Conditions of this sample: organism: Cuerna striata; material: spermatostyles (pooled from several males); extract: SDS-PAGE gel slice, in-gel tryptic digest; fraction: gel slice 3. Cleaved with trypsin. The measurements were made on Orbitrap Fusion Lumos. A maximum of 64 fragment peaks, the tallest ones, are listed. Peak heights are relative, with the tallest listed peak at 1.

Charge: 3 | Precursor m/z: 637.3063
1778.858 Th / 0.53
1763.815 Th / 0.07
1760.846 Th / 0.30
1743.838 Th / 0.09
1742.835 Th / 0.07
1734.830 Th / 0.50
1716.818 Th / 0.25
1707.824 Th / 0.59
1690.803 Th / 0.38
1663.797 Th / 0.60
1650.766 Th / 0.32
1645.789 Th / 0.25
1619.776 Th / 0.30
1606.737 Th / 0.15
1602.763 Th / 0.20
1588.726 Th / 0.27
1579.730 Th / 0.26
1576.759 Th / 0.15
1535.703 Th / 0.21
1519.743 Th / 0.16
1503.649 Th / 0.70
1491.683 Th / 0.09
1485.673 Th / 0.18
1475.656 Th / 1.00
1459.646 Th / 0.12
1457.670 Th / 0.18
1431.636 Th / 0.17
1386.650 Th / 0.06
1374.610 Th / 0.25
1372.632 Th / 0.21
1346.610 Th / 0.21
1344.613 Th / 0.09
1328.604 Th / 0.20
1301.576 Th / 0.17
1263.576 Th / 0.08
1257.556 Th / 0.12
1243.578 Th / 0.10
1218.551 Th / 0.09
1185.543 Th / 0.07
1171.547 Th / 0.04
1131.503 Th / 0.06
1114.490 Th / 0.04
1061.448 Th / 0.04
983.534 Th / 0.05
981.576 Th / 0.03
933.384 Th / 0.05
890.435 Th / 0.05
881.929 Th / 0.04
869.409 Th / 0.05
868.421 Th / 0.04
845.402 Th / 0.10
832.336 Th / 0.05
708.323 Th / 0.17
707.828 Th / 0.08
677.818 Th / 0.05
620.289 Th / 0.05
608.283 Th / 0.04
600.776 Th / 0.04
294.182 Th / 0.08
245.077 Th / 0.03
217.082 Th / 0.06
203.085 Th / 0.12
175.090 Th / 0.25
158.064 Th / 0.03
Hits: not identified
Measured neutral mass: 1908.897 Da